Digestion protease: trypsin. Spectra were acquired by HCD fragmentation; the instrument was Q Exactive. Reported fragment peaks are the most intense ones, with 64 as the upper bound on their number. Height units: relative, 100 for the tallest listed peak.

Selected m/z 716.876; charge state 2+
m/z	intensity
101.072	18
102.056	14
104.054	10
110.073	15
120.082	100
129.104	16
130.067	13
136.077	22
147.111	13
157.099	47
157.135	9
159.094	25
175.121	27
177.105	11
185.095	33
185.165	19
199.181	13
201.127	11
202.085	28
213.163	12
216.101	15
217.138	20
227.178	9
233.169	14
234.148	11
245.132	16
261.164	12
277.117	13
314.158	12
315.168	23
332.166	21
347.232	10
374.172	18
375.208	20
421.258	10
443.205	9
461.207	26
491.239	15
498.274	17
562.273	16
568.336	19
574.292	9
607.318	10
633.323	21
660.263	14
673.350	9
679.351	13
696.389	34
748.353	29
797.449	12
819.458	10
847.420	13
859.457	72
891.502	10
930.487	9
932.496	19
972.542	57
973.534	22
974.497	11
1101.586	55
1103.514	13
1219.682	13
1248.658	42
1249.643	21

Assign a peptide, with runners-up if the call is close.
SPFELYQFFVR (confidence 0.99)

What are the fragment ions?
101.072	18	imm. Q
102.056	14	imm. E
104.054	10	unassigned
110.073	15	unassigned
120.082	100	imm. F
129.104	16	unassigned
130.067	13	unassigned
136.077	22	imm. Y
147.111	13	unassigned
157.099	47	a2
157.135	9	unassigned
159.094	25	unassigned
175.121	27	y1
177.105	11	unassigned
185.095	33	b2
185.165	19	unassigned
199.181	13	unassigned
201.127	11	unassigned
202.085	28	unassigned
213.163	12	unassigned
216.101	15	unassigned
217.138	20	internal PF-28
227.178	9	unassigned
233.169	14	unassigned
234.148	11	unassigned
245.132	16	internal PF
261.164	12	unassigned
277.117	13	unassigned
314.158	12	b3-18
315.168	23	unassigned
332.166	21	b3
347.232	10	unassigned
374.172	18	unassigned
375.208	20	unassigned
421.258	10	y3
443.205	9	b4-18
461.207	26	b4
491.239	15	unassigned
498.274	17	unassigned
562.273	16	unassigned
568.336	19	y4
574.292	9	b5
607.318	10	unassigned
633.323	21	unassigned
660.263	14	unassigned
673.350	9	y10^2
679.351	13	unassigned
696.389	34	y5
748.353	29	unassigned
797.449	12	unassigned
819.458	10	unassigned
847.420	13	b7-18
859.457	72	y6
891.502	10	unassigned
930.487	9	unassigned
932.496	19	unassigned
972.542	57	y7
973.534	22	unassigned
974.497	11	unassigned
1101.586	55	y8
1103.514	13	unassigned
1219.682	13	unassigned
1248.658	42	y9
1249.643	21	unassigned

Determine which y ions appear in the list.
y1, y3, y4, y5, y6, y7, y8, y9 and y10.

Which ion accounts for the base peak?
Identity of m/z 120.082: imm. F - the immonium ion of phenylalanine.